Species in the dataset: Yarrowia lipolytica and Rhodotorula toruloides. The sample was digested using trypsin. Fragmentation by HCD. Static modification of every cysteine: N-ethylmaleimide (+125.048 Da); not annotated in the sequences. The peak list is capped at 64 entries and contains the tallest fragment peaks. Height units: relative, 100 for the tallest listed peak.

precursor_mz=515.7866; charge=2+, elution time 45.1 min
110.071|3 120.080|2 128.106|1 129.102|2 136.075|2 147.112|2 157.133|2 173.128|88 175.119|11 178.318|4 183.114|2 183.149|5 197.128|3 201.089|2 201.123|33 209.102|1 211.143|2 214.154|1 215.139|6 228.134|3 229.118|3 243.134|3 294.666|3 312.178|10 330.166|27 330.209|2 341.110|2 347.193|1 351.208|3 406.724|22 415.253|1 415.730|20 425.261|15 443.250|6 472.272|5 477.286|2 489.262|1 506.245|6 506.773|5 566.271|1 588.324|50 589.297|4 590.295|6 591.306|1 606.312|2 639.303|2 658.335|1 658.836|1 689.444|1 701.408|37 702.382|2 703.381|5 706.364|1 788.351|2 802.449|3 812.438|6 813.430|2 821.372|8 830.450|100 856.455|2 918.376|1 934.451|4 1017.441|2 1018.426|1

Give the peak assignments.
mz,ion
175.119,y1 +R
312.178,y2 +H
425.261,y3 +L
588.324,y4 +Y
294.666,y4++
701.408,y5 +I
351.208,y5++
830.450,y6 +E
415.730,y6++
472.272,y7++ +I
201.123,b2 +SI
330.166,b3 +E
443.250,b4 +I
606.312,b5 +Y
856.455,b7 +LH
812.438,y6-H2O
813.430,y6-NH3
406.724,y6-H2O++
183.114,b2-H2O
173.128,a2
415.253,a4
215.139,int IE-CO
243.134,int IE
110.071,H immonium
136.075,Y immonium

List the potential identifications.
- SIEIYLHR	99%

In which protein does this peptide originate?
RNA helicase (Rt10032_c01g0117, A0A511K6Y0, Rhodotorula toruloides), residues 666 to 673 (shared; other genes: 3).

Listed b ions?
b2, b3, b4, b5 and b7.

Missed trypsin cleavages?
No, none.